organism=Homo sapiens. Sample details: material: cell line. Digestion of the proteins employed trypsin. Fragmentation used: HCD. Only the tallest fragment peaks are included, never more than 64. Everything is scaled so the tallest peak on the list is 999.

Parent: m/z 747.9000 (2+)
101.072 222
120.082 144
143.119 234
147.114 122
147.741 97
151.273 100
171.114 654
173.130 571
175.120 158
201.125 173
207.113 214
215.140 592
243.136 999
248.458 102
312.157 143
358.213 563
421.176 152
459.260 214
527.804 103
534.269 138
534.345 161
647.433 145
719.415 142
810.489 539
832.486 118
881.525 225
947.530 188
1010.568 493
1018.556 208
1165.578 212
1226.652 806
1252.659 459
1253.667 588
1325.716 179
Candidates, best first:
- LESFADIFLTPNK (0.99)
Modifications: none; Formula: C70H107N15O21; Calculated monoisotopic mass: 1493.7766 Da; Intensity explained: 46%; Bonds covered: 8 of 12; From protein: Proline-rich protein 14 (PRR14, Q9BWN1); Location: 257-269; Order not shown by the fragments: L1-E2, S3-F4, F8-L9, P11-N12
Fragment annotation: y1 147.114 | y3 358.213 | y4 459.260 | y6 719.415 | y7 832.486 | y8 947.530 | y9 1018.556 | y11 1252.659 | b2 243.136 | b3-H2O 312.157 | a2 215.140 | internal SFAD 421.176 | Imm-F 120.082 | y11 13C 1253.667